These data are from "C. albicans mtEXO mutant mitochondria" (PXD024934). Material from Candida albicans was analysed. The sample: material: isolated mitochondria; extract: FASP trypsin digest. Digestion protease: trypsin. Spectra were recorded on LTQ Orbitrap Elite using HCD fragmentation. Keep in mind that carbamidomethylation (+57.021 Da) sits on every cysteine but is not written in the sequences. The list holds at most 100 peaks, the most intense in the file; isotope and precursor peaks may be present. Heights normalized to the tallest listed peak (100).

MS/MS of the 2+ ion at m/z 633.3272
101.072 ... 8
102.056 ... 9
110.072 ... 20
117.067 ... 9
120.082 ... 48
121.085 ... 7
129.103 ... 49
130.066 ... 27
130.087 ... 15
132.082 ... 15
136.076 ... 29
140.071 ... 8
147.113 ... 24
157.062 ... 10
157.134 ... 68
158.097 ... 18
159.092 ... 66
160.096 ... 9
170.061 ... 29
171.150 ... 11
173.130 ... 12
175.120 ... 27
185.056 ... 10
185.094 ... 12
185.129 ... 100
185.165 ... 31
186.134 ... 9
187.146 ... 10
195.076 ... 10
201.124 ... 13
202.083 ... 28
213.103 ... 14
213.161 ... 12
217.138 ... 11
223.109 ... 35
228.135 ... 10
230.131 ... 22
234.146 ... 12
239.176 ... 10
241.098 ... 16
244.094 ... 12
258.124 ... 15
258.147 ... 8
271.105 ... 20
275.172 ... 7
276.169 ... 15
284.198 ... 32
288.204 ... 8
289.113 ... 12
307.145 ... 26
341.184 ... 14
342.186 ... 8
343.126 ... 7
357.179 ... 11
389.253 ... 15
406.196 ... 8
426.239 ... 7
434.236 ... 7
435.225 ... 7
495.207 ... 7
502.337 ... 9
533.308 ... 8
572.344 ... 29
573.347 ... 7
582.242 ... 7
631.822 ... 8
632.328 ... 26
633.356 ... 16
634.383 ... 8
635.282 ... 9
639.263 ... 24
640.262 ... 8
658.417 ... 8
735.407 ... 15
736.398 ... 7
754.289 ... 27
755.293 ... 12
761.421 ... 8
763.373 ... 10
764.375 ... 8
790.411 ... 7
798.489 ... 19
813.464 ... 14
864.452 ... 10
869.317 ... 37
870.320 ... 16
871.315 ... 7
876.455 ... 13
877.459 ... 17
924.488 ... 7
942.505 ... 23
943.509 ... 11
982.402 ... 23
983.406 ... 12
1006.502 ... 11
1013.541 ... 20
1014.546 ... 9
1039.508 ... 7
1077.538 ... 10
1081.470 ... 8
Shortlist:
1) SNSLEYPSLQK (very likely)
Modifications: none
Precursor error: +7.8 ppm
Matched intensity: 17%
Bonds covered: 7 of 10
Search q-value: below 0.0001
Taxon: Candida albicans
Neutral mass: 1264.640 Da
Stretches of unproven order: S1-N2, P7-L9
Annotation: 101.072 = imm. Q; 102.056 = imm. E; 129.103 = y(1)-H2O; 130.087 = y(1)-NH3; 136.076 = imm. Y; 147.113 = y(1); 185.056 = b(2)-NH3; 202.083 = b(2); 258.147 = y(2)-NH3; 271.105 = b(3)-H2O; 275.172 = y(2); 289.113 = b(3); 572.344 = y(5); 573.347 = y(5) isotope; 735.407 = y(6); 864.452 = y(7)